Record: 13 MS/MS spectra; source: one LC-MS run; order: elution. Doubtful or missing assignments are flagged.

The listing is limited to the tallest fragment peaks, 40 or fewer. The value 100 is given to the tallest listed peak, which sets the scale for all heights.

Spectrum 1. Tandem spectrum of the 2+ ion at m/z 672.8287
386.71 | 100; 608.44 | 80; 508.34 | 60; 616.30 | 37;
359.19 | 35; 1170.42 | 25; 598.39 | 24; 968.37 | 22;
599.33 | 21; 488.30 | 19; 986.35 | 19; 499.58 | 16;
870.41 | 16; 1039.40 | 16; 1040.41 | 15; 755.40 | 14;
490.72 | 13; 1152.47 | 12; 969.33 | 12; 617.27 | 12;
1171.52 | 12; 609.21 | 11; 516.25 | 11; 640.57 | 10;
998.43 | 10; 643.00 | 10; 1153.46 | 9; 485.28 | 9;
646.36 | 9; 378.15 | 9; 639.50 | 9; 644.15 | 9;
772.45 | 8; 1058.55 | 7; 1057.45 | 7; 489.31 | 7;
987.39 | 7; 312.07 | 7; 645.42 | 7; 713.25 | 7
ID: EAEQDRQEALR
ID confidence: very high
Modifications: none
Precursor neutral mass: 1343.643 Da
Stretches of unproven order: A2-E3, Q4-D5
Ion assignments:
386.71 | 100 = y6(2+); 608.44 | 80 = y10(2+); 508.34 | 60 = y8(2+); 616.30 | 37 = y5;
359.19 | 35 = y3; 1170.42 | 25 = b10; 598.39 | 24 = y5-H2O; 968.37 | 22 = b8-H2O;
599.33 | 21 = n/a; 488.30 | 19 = y4; 986.35 | 19 = b8; 499.58 | 16 = n/a;
870.41 | 16 = y7-NH3; 1039.40 | 16 = b9-H2O; 1040.41 | 15 = n/a; 755.40 | 14 = y6-NH3;
490.72 | 13 = n/a; 1152.47 | 12 = b10-H2O; 969.33 | 12 = n/a; 617.27 | 12 = y5 13C;
1171.52 | 12 = b10 13C; 609.21 | 11 = n/a; 516.25 | 11 = n/a; 640.57 | 10 = n/a;
998.43 | 10 = y8-NH3; 643.00 | 10 = n/a; 1153.46 | 9 = n/a; 485.28 | 9 = n/a;
646.36 | 9 = n/a; 378.15 | 9 = n/a; 639.50 | 9 = n/a; 644.15 | 9 = n/a;
772.45 | 8 = y6; 1058.55 | 7 = n/a; 1057.45 | 7 = b9; 489.31 | 7 = y4 13C;
987.39 | 7 = b8 13C; 312.07 | 7 = b3-H2O; 645.42 | 7 = n/a; 713.25 | 7 = n/a

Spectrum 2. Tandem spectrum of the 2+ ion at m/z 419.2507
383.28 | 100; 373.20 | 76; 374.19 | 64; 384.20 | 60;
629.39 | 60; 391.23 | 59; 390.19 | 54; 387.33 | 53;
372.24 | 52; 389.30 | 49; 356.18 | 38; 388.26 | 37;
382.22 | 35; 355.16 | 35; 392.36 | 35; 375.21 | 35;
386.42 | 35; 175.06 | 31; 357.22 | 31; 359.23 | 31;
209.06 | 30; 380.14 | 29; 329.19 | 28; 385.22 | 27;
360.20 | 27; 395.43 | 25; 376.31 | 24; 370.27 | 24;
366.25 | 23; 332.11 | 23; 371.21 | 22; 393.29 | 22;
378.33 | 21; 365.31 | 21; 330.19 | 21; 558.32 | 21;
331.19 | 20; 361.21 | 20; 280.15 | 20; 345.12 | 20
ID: AHALLGQK
ID confidence: moderate
Alternatives: AHARRAR, very low
Precursor neutral mass: 836.487 Da
Ion assignments under the best match:
383.28 | 100 = n/a; 373.20 | 76 = n/a; 374.19 | 64 = n/a; 384.20 | 60 = n/a;
629.39 | 60 = y6; 391.23 | 59 = n/a; 390.19 | 54 = n/a; 387.33 | 53 = n/a;
372.24 | 52 = n/a; 389.30 | 49 = n/a; 356.18 | 38 = n/a; 388.26 | 37 = n/a;
382.22 | 35 = n/a; 355.16 | 35 = n/a; 392.36 | 35 = n/a; 375.21 | 35 = n/a;
386.42 | 35 = n/a; 175.06 | 31 = n/a; 357.22 | 31 = n/a; 359.23 | 31 = n/a;
209.06 | 30 = b2; 380.14 | 29 = n/a; 329.19 | 28 = n/a; 385.22 | 27 = n/a;
360.20 | 27 = n/a; 395.43 | 25 = n/a; 376.31 | 24 = n/a; 370.27 | 24 = n/a;
366.25 | 23 = n/a; 332.11 | 23 = y3; 371.21 | 22 = n/a; 393.29 | 22 = n/a;
378.33 | 21 = n/a; 365.31 | 21 = n/a; 330.19 | 21 = n/a; 558.32 | 21 = y5;
331.19 | 20 = n/a; 361.21 | 20 = n/a; 280.15 | 20 = b3; 345.12 | 20 = n/a

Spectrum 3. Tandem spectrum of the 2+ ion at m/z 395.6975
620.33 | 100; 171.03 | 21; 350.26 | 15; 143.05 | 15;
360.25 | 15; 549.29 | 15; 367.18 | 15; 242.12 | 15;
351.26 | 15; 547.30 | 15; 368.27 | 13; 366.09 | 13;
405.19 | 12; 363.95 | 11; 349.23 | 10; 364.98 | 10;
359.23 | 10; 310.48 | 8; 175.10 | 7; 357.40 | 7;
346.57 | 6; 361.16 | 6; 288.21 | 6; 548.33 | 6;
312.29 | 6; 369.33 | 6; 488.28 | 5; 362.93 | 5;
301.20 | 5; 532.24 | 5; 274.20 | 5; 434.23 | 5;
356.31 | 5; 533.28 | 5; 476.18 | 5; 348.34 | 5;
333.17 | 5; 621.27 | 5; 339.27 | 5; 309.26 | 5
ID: AVADC(cam)VR
ID confidence: high
Modifications: carbamidomethylation on C5
Precursor neutral mass: 789.380 Da
Stretches of unproven order: none
Ion assignments:
620.33 | 100 = y5; 171.03 | 21 = b2; 350.26 | 15 = n/a; 143.05 | 15 = a2;
360.25 | 15 = y6(2+); 549.29 | 15 = y4; 367.18 | 15 = n/a; 242.12 | 15 = b3;
351.26 | 15 = n/a; 547.30 | 15 = n/a; 368.27 | 13 = n/a; 366.09 | 13 = n/a;
405.19 | 12 = n/a; 363.95 | 11 = n/a; 349.23 | 10 = n/a; 364.98 | 10 = n/a;
359.23 | 10 = n/a; 310.48 | 8 = n/a; 175.10 | 7 = y1; 357.40 | 7 = n/a;
346.57 | 6 = n/a; 361.16 | 6 = n/a; 288.21 | 6 = n/a; 548.33 | 6 = n/a;
312.29 | 6 = n/a; 369.33 | 6 = n/a; 488.28 | 5 = n/a; 362.93 | 5 = n/a;
301.20 | 5 = n/a; 532.24 | 5 = y4-NH3; 274.20 | 5 = y2; 434.23 | 5 = y3;
356.31 | 5 = n/a; 533.28 | 5 = n/a; 476.18 | 5 = n/a; 348.34 | 5 = n/a;
333.17 | 5 = n/a; 621.27 | 5 = y5 13C; 339.27 | 5 = b4-H2O; 309.26 | 5 = n/a

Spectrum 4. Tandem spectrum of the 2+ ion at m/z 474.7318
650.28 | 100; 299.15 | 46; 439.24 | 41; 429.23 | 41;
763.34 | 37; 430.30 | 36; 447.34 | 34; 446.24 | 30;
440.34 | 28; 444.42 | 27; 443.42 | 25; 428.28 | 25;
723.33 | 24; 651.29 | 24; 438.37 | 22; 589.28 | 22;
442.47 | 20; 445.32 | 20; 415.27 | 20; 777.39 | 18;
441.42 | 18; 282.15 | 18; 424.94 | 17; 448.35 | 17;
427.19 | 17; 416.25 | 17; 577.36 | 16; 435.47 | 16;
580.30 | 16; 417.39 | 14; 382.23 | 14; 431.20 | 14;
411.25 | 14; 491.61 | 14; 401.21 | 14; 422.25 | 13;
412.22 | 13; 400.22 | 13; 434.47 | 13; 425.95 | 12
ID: NAIGEGMTR
ID confidence: low
Precursor neutral mass: 947.449 Da
Ion assignments:
650.28 | 100 = y6; 299.15 | 46 = b3; 439.24 | 41 = n/a; 429.23 | 41 = n/a;
763.34 | 37 = y7; 430.30 | 36 = n/a; 447.34 | 34 = n/a; 446.24 | 30 = y4-H2O;
440.34 | 28 = n/a; 444.42 | 27 = n/a; 443.42 | 25 = n/a; 428.28 | 25 = n/a;
723.33 | 24 = n/a; 651.29 | 24 = y6 13C; 438.37 | 22 = n/a; 589.28 | 22 = n/a;
442.47 | 20 = n/a; 445.32 | 20 = n/a; 415.27 | 20 = n/a; 777.39 | 18 = n/a;
441.42 | 18 = n/a; 282.15 | 18 = b3-NH3; 424.94 | 17 = n/a; 448.35 | 17 = n/a;
427.19 | 17 = n/a; 416.25 | 17 = n/a; 577.36 | 16 = n/a; 435.47 | 16 = n/a;
580.30 | 16 = n/a; 417.39 | 14 = n/a; 382.23 | 14 = y7(2+); 431.20 | 14 = n/a;
411.25 | 14 = n/a; 491.61 | 14 = n/a; 401.21 | 14 = n/a; 422.25 | 13 = n/a;
412.22 | 13 = n/a; 400.22 | 13 = n/a; 434.47 | 13 = n/a; 425.95 | 12 = n/a

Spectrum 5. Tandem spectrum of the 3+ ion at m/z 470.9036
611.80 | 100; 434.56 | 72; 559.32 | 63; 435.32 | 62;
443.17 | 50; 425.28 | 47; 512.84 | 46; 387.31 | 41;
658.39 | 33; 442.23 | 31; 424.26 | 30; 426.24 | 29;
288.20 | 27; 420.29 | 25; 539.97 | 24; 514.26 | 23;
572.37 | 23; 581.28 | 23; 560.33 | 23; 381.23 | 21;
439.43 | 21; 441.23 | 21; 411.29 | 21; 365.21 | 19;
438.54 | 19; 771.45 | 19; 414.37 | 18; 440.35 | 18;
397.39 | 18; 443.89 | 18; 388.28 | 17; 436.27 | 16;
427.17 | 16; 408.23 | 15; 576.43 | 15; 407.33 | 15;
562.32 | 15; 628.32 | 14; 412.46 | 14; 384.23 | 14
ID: NHSLEEENAVLR
ID confidence: low
Precursor neutral mass: 1409.689 Da
Ion assignments:
611.80 | 100 = n/a; 434.56 | 72 = n/a; 559.32 | 63 = n/a; 435.32 | 62 = n/a;
443.17 | 50 = n/a; 425.28 | 47 = n/a; 512.84 | 46 = b9(2+); 387.31 | 41 = y3;
658.39 | 33 = n/a; 442.23 | 31 = n/a; 424.26 | 30 = n/a; 426.24 | 29 = n/a;
288.20 | 27 = y2; 420.29 | 25 = b7(2+); 539.97 | 24 = n/a; 514.26 | 23 = n/a;
572.37 | 23 = y5; 581.28 | 23 = b5; 560.33 | 23 = n/a; 381.23 | 21 = n/a;
439.43 | 21 = n/a; 441.23 | 21 = n/a; 411.29 | 21 = n/a; 365.21 | 19 = n/a;
438.54 | 19 = n/a; 771.45 | 19 = n/a; 414.37 | 18 = n/a; 440.35 | 18 = n/a;
397.39 | 18 = n/a; 443.89 | 18 = n/a; 388.28 | 17 = n/a; 436.27 | 16 = n/a;
427.17 | 16 = n/a; 408.23 | 15 = n/a; 576.43 | 15 = n/a; 407.33 | 15 = n/a;
562.32 | 15 = b10(2+); 628.32 | 14 = n/a; 412.46 | 14 = n/a; 384.23 | 14 = n/a

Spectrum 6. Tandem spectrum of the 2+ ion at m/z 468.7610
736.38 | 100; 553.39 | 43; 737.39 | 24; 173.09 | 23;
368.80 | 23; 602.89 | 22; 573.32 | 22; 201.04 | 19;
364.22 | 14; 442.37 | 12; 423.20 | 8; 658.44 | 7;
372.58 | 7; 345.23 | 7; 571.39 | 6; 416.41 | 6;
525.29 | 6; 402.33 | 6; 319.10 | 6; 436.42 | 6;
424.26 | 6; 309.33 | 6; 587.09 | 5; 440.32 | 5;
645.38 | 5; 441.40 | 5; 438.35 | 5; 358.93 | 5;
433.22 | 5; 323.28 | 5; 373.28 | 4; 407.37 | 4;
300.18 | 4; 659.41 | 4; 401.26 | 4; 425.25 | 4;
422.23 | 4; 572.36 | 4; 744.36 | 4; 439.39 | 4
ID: SIYLDVAR
ID confidence: moderate
Precursor neutral mass: 935.507 Da
Ion assignments:
736.38 | 100 = y6; 553.39 | 43 = n/a; 737.39 | 24 = y6 13C; 173.09 | 23 = a2;
368.80 | 23 = y6(2+); 602.89 | 22 = n/a; 573.32 | 22 = y5; 201.04 | 19 = b2;
364.22 | 14 = b3; 442.37 | 12 = n/a; 423.20 | 8 = n/a; 658.44 | 7 = n/a;
372.58 | 7 = n/a; 345.23 | 7 = y3; 571.39 | 6 = n/a; 416.41 | 6 = n/a;
525.29 | 6 = n/a; 402.33 | 6 = n/a; 319.10 | 6 = n/a; 436.42 | 6 = n/a;
424.26 | 6 = n/a; 309.33 | 6 = n/a; 587.09 | 5 = n/a; 440.32 | 5 = n/a;
645.38 | 5 = n/a; 441.40 | 5 = n/a; 438.35 | 5 = n/a; 358.93 | 5 = n/a;
433.22 | 5 = n/a; 323.28 | 5 = n/a; 373.28 | 4 = n/a; 407.37 | 4 = n/a;
300.18 | 4 = n/a; 659.41 | 4 = n/a; 401.26 | 4 = n/a; 425.25 | 4 = n/a;
422.23 | 4 = n/a; 572.36 | 4 = n/a; 744.36 | 4 = b7-H2O; 439.39 | 4 = n/a

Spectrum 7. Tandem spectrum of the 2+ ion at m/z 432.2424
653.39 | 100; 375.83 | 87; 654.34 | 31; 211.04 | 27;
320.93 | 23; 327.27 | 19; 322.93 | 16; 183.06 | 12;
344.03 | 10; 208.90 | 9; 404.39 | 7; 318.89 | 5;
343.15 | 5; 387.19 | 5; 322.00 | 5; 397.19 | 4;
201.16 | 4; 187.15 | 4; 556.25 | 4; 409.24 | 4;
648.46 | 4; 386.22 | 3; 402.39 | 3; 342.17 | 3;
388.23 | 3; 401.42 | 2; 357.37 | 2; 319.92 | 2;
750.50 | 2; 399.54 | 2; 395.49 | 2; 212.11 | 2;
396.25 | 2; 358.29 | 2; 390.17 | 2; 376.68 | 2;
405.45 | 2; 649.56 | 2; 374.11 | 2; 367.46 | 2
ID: LPPFFSR
ID confidence: moderate
Precursor neutral mass: 862.470 Da
Ion assignments:
653.39 | 100 = y5; 375.83 | 87 = y6(2+); 654.34 | 31 = y5 13C; 211.04 | 27 = b2;
320.93 | 23 = n/a; 327.27 | 19 = y5(2+); 322.93 | 16 = n/a; 183.06 | 12 = a2;
344.03 | 10 = n/a; 208.90 | 9 = n/a; 404.39 | 7 = n/a; 318.89 | 5 = n/a;
343.15 | 5 = n/a; 387.19 | 5 = n/a; 322.00 | 5 = n/a; 397.19 | 4 = n/a;
201.16 | 4 = n/a; 187.15 | 4 = n/a; 556.25 | 4 = y4; 409.24 | 4 = y3;
648.46 | 4 = n/a; 386.22 | 3 = n/a; 402.39 | 3 = n/a; 342.17 | 3 = n/a;
388.23 | 3 = n/a; 401.42 | 2 = n/a; 357.37 | 2 = n/a; 319.92 | 2 = n/a;
750.50 | 2 = y6; 399.54 | 2 = n/a; 395.49 | 2 = n/a; 212.11 | 2 = n/a;
396.25 | 2 = n/a; 358.29 | 2 = n/a; 390.17 | 2 = n/a; 376.68 | 2 = n/a;
405.45 | 2 = n/a; 649.56 | 2 = n/a; 374.11 | 2 = n/a; 367.46 | 2 = n/a

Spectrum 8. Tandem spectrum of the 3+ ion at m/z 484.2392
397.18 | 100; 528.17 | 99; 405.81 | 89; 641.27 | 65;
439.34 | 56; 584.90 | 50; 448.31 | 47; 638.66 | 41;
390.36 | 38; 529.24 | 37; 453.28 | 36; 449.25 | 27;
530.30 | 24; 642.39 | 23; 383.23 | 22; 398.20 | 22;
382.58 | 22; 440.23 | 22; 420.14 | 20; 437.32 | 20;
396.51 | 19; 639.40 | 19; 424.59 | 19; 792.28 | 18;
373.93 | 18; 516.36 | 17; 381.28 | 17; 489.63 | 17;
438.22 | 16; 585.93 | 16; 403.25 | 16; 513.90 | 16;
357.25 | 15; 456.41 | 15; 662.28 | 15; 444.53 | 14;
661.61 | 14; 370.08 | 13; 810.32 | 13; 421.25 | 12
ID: not identified
Precursor neutral mass: 1449.696 Da

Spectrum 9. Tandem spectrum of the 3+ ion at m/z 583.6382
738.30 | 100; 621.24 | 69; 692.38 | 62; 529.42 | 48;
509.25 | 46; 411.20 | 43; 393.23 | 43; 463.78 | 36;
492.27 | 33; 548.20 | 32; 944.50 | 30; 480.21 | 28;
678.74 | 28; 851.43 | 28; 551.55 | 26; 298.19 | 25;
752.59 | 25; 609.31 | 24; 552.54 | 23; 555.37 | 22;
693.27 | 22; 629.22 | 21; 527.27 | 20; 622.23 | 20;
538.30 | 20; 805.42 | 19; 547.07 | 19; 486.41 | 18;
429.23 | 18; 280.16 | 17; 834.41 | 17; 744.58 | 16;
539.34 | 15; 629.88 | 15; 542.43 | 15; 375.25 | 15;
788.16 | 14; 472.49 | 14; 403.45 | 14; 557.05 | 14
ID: DVSPKEC(cam)QLAFVISR
ID confidence: high
Modifications: carbamidomethylation on C7
Precursor neutral mass: 1747.893 Da
Stretches of unproven order: D1-K5, E6-Q8, F11-V12
Ion assignments:
738.30 | 100 = n/a; 621.24 | 69 = y5; 692.38 | 62 = y6; 529.42 | 48 = b9(2+);
509.25 | 46 = b5-H2O; 411.20 | 43 = n/a; 393.23 | 43 = n/a; 463.78 | 36 = b8-H2O(2+);
492.27 | 33 = n/a; 548.20 | 32 = n/a; 944.50 | 30 = b8; 480.21 | 28 = n/a;
678.74 | 28 = n/a; 851.43 | 28 = n/a; 551.55 | 26 = n/a; 298.19 | 25 = n/a;
752.59 | 25 = n/a; 609.31 | 24 = n/a; 552.54 | 23 = n/a; 555.37 | 22 = n/a;
693.27 | 22 = y6 13C; 629.22 | 21 = n/a; 527.27 | 20 = b5; 622.23 | 20 = y5 13C;
538.30 | 20 = n/a; 805.42 | 19 = y7; 547.07 | 19 = n/a; 486.41 | 18 = n/a;
429.23 | 18 = n/a; 280.16 | 17 = n/a; 834.41 | 17 = n/a; 744.58 | 16 = b13(2+);
539.34 | 15 = n/a; 629.88 | 15 = n/a; 542.43 | 15 = n/a; 375.25 | 15 = y3;
788.16 | 14 = b14(2+); 472.49 | 14 = n/a; 403.45 | 14 = y7(2+); 557.05 | 14 = n/a

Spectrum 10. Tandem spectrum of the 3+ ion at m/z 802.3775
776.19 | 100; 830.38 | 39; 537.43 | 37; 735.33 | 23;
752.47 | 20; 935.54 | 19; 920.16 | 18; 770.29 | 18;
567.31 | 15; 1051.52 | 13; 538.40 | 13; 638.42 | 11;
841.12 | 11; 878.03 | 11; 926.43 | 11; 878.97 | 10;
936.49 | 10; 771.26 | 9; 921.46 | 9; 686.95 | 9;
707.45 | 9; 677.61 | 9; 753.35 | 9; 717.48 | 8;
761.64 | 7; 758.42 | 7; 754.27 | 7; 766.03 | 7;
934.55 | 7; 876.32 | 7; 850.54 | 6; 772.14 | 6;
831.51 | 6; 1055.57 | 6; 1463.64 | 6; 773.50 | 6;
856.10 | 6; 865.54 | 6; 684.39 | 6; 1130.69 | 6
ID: KPC(cam)IGTLC(cam)YNFDALNAFMNR
ID confidence: high
Modifications: carbamidomethylation on C3 and carbamidomethylation on C8
Precursor neutral mass: 2404.111 Da
Stretches of unproven order: K1-F11, L14-N15, F17-R20
Ion assignments:
776.19 | 100 = n/a; 830.38 | 39 = n/a; 537.43 | 37 = n/a; 735.33 | 23 = b12(2+) or y6-NH3;
752.47 | 20 = y6 or b7-H2O; 935.54 | 19 = n/a; 920.16 | 18 = b16(2+); 770.29 | 18 = n/a;
567.31 | 15 = y4; 1051.52 | 13 = y9; 538.40 | 13 = n/a; 638.42 | 11 = y5;
841.12 | 11 = n/a; 878.03 | 11 = n/a; 926.43 | 11 = n/a; 878.97 | 10 = n/a;
936.49 | 10 = y8; 771.26 | 9 = n/a; 921.46 | 9 = n/a; 686.95 | 9 = n/a;
707.45 | 9 = n/a; 677.61 | 9 = b11(2+); 753.35 | 9 = n/a; 717.48 | 8 = n/a;
761.64 | 7 = n/a; 758.42 | 7 = n/a; 754.27 | 7 = n/a; 766.03 | 7 = n/a;
934.55 | 7 = n/a; 876.32 | 7 = n/a; 850.54 | 6 = n/a; 772.14 | 6 = n/a;
831.51 | 6 = n/a; 1055.57 | 6 = n/a; 1463.64 | 6 = n/a; 773.50 | 6 = n/a;
856.10 | 6 = n/a; 865.54 | 6 = y7; 684.39 | 6 = n/a; 1130.69 | 6 = n/a

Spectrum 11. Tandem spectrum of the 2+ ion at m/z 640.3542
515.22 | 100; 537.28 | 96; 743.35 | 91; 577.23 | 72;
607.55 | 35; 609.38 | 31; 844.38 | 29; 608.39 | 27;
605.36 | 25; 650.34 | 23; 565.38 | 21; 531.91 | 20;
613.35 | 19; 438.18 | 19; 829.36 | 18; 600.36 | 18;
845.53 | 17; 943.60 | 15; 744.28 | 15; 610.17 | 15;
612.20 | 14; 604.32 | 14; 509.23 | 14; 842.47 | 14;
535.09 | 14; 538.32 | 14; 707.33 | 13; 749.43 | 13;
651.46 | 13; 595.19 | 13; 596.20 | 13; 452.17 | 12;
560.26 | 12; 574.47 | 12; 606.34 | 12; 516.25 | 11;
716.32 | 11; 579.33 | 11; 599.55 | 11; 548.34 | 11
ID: (pyro)-QVLNVIDPSGVR
ID confidence: moderate
Precursor neutral mass: 1278.694 Da
Ion assignments:
515.22 | 100 = y5; 537.28 | 96 = b5; 743.35 | 91 = y7; 577.23 | 72 = n/a;
607.55 | 35 = n/a; 609.38 | 31 = n/a; 844.38 | 29 = b8-H2O; 608.39 | 27 = n/a;
605.36 | 25 = n/a; 650.34 | 23 = b6; 565.38 | 21 = n/a; 531.91 | 20 = n/a;
613.35 | 19 = n/a; 438.18 | 19 = b4; 829.36 | 18 = n/a; 600.36 | 18 = n/a;
845.53 | 17 = b8-H2O 13C; 943.60 | 15 = n/a; 744.28 | 15 = y7 13C; 610.17 | 15 = n/a;
612.20 | 14 = n/a; 604.32 | 14 = n/a; 509.23 | 14 = a5; 842.47 | 14 = y8;
535.09 | 14 = n/a; 538.32 | 14 = b5 13C; 707.33 | 13 = n/a; 749.43 | 13 = n/a;
651.46 | 13 = b6 13C; 595.19 | 13 = n/a; 596.20 | 13 = n/a; 452.17 | 12 = n/a;
560.26 | 12 = n/a; 574.47 | 12 = n/a; 606.34 | 12 = n/a; 516.25 | 11 = y5 13C;
716.32 | 11 = n/a; 579.33 | 11 = n/a; 599.55 | 11 = n/a; 548.34 | 11 = n/a

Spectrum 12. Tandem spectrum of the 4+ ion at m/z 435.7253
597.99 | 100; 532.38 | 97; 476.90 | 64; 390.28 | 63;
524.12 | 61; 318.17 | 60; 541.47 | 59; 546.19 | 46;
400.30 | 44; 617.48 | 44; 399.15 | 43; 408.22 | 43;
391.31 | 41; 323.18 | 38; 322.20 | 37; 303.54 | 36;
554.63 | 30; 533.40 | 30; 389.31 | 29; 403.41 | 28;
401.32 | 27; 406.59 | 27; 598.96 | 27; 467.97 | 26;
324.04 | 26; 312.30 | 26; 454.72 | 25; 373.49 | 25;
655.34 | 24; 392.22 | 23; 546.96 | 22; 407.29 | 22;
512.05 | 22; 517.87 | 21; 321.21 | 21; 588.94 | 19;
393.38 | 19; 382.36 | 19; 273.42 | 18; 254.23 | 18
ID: unassigned
Precursor neutral mass: 1738.872 Da

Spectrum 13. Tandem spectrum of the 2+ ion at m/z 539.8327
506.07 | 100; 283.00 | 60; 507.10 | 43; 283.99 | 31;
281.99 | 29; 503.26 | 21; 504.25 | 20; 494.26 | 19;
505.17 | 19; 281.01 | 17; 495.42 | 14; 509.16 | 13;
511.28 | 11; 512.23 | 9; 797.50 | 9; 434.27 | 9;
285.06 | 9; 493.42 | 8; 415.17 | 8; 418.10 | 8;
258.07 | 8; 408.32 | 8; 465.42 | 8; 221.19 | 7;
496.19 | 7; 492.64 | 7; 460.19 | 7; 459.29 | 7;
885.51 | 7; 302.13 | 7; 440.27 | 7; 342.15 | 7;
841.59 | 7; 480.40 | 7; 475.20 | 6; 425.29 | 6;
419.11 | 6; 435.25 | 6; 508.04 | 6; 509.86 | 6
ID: not identified
Precursor neutral mass: 1077.651 Da

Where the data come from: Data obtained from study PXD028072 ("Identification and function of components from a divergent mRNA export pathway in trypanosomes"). This one is from Trypanosoma cruzi Dm28c. Affinity-purified proteins were run into 4–12% NuPAGE gel, silver-stained, excised and digested in-gel with trypsin; peptides were analysed by nano LC-MS/MS on C18 with an Orbitrap (data-dependent CID). Conditions of this sample: strain: Dm28c; genotype: wild type. Enzymatic digestion was performed using trypsin. Acquisition instrument: LTQ Orbitrap XL ETD. Low-resolution MS/MS; allow 0.5 m/z on fragment masses.